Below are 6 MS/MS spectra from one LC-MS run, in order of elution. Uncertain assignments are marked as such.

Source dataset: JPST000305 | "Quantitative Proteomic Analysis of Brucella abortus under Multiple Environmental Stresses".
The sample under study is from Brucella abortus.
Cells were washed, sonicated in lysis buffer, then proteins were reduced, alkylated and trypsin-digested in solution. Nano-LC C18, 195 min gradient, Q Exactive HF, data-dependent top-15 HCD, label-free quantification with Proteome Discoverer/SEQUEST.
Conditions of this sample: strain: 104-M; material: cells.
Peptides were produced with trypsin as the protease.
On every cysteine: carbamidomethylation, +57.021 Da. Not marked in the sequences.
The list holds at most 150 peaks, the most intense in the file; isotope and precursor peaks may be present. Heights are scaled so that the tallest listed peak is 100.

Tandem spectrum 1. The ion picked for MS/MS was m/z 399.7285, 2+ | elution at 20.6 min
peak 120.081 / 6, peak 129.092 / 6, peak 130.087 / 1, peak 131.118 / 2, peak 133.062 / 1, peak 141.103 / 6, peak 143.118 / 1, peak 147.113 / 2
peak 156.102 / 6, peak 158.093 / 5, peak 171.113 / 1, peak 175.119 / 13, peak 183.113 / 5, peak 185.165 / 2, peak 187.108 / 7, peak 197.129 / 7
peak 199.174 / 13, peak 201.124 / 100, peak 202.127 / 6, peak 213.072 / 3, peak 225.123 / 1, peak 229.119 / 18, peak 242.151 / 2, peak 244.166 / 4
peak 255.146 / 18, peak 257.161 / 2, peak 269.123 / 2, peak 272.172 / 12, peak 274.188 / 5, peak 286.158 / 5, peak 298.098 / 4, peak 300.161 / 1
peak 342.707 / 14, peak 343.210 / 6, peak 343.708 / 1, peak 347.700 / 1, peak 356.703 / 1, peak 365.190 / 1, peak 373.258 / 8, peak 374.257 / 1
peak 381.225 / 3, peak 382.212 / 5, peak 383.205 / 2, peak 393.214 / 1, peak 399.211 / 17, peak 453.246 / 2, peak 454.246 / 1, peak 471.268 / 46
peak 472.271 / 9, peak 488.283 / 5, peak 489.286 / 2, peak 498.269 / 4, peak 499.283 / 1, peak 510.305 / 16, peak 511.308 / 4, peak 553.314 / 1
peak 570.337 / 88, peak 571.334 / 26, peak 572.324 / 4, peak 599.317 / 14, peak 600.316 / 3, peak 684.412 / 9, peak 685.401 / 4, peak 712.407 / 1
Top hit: DIVAQPR - low, 55%
Observed mass: 797.442 Da
Matched peaks: 143.118 int VA-CO | 158.093 y1-NH3 | 171.113 int VA | 175.119 y1 | 201.124 a2 | 202.127 a2 isotope | 229.119 b2 | 255.146 y2-NH3 | 272.172 y2 | 383.205 y3-NH3 | 471.268 y4 | 472.271 y4 isotope | 553.314 y5-NH3 | 570.337 y5

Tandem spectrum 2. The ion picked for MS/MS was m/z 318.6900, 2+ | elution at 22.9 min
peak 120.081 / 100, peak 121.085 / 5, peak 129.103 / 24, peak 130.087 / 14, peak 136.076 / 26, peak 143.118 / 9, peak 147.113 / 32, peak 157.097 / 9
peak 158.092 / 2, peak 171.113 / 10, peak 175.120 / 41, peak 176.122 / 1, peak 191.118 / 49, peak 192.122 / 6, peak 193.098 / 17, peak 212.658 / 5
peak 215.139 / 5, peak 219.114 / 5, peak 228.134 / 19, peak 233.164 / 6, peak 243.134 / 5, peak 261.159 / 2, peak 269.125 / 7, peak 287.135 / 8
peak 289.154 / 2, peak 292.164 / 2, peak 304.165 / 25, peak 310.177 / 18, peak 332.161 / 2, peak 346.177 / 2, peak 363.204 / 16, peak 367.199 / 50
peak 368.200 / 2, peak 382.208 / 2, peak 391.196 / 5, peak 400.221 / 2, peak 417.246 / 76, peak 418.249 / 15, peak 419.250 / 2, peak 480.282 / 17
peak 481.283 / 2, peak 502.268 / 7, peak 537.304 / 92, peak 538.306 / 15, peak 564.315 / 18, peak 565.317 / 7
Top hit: no confident match
Observed mass: 635.365 Da

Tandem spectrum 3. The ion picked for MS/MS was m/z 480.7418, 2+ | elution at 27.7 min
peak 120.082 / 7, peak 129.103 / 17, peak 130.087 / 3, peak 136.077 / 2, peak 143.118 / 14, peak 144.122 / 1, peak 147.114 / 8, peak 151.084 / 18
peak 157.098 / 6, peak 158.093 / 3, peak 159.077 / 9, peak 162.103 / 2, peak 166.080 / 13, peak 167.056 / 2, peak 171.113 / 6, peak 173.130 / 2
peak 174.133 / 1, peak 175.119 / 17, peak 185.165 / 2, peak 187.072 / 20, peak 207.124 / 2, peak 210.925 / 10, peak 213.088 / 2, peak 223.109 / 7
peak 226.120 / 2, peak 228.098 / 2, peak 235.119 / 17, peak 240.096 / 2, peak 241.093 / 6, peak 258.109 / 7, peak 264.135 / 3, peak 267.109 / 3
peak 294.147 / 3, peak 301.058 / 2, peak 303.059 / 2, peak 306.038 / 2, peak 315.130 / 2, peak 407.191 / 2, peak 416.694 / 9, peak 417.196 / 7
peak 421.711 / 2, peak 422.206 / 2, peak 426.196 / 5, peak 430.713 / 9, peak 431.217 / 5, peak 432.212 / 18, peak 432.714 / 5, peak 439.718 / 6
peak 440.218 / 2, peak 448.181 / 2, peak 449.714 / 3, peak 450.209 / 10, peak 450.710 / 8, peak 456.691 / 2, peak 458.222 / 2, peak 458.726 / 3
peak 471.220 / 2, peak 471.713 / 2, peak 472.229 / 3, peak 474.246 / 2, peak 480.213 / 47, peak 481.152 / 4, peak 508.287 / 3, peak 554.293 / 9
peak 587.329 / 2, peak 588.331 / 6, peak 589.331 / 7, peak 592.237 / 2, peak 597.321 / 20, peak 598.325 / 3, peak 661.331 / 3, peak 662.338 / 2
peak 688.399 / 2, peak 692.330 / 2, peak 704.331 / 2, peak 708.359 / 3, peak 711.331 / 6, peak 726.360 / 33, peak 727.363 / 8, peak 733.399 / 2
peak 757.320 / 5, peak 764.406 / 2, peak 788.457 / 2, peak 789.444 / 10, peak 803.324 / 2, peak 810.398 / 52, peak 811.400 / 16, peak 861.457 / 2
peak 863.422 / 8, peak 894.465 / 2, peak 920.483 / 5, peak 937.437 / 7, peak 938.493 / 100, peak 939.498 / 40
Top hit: unidentified
Observed mass: 959.469 Da

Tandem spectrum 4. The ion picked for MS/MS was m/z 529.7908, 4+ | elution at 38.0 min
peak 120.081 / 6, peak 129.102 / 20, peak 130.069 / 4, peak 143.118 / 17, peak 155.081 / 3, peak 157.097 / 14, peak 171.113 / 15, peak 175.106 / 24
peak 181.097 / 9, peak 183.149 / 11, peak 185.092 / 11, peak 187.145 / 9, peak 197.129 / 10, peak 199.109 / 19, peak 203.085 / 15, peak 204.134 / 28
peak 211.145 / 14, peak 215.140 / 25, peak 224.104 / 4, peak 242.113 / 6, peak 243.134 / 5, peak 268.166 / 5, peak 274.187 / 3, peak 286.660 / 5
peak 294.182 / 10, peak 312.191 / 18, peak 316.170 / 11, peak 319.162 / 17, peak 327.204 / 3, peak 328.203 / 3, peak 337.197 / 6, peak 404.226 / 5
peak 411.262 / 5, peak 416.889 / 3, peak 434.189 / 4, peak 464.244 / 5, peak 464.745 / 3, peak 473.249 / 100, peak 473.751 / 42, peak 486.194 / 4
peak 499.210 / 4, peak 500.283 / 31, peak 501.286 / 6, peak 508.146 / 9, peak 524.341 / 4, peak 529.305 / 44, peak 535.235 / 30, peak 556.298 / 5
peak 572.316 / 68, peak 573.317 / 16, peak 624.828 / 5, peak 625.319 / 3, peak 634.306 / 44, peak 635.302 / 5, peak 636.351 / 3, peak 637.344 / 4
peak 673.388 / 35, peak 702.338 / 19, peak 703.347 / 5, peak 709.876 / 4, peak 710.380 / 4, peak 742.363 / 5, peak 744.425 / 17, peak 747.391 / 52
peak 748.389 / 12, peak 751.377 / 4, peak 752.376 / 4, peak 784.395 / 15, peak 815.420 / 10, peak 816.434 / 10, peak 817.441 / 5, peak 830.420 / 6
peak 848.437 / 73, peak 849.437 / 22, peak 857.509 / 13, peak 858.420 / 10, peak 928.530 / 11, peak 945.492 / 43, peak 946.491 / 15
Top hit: unidentified
Observed mass: 2115.134 Da

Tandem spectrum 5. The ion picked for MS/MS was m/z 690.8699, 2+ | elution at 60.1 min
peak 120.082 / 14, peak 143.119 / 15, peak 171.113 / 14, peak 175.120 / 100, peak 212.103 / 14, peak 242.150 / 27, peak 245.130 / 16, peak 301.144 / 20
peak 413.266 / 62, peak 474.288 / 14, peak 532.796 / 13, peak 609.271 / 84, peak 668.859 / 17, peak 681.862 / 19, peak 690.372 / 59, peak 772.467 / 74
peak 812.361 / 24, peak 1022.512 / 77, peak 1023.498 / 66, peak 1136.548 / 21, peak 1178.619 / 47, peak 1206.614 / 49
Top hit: no peptide assigned
Observed mass: 1379.725 Da

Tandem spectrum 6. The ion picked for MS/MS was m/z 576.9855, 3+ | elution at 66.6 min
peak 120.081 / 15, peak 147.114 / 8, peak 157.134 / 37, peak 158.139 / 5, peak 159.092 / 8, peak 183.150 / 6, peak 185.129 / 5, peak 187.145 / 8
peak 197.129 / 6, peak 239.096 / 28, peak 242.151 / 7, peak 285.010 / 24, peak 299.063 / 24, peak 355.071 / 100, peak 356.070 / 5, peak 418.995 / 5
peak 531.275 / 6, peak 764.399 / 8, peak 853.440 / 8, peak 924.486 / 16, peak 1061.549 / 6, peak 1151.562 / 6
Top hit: ALQLEIHATFIDMVK - fairly high, 90%
Calculated mass: 1727.9280 Da | Precursor mass error: +3.8 ppm | Cleavages seen: 5 of 14 | Protein match: Na(+)/H(+) antiporter NhaA (nhaA, Q2YMB3) | Observed mass: 1727.935 Da
Matched peaks: 120.081 Imm-F | 147.114 y1 | 157.134 a2 | 158.139 a2 isotope | 185.129 b2 | 531.275 y9^2 | 764.399 y13-NH3^2 | 853.440 y7 | 924.486 y8 | 1061.549 y9